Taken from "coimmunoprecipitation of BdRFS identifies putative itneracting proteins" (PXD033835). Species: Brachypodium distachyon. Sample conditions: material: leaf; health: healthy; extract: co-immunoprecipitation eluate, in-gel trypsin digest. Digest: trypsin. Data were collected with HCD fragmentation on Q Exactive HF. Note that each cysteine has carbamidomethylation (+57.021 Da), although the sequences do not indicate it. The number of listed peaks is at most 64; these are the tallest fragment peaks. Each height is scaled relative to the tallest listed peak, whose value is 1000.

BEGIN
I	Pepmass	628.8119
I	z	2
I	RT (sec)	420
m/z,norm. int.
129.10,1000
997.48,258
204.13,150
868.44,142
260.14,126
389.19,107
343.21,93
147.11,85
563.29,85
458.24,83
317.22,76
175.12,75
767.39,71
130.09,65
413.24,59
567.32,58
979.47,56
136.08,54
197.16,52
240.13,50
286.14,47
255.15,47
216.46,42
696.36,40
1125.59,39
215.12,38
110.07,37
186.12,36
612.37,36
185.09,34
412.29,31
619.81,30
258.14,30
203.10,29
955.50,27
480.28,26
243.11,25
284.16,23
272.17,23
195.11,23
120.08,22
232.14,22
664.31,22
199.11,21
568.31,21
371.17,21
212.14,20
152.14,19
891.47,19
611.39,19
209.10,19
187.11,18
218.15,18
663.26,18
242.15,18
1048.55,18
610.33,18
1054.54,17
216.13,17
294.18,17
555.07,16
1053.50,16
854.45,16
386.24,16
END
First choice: MKETAESYLGK, probability 99%
Precursor mass error: -2.1 ppm
Share of listed intensity explained: 70%
Cleavages seen: 10 of 10
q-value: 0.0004
Measured neutral mass: 1255.609 Da
Order not shown by the fragments: none
Assignments:
ion	m/z
y1-H2O	129.10
y9	997.48
y2	204.13
y8	868.44
b2	260.14
b3	389.19
y1	147.11
y10²⁺	563.29
y3	317.22
y7	767.39
y1-NH3	130.09
y5	567.32
y9-H2O	979.47
Y immonium	136.08
int KE-H2O	240.13
y6	696.36
y10	1125.59
y2-H2O	186.12
p-H2O²⁺	619.81
int KE	258.14
y4	480.28
b2-NH3	243.11
y5²⁺	284.16
b3-H2O	371.17
y2-NH3	187.11
b9	1053.50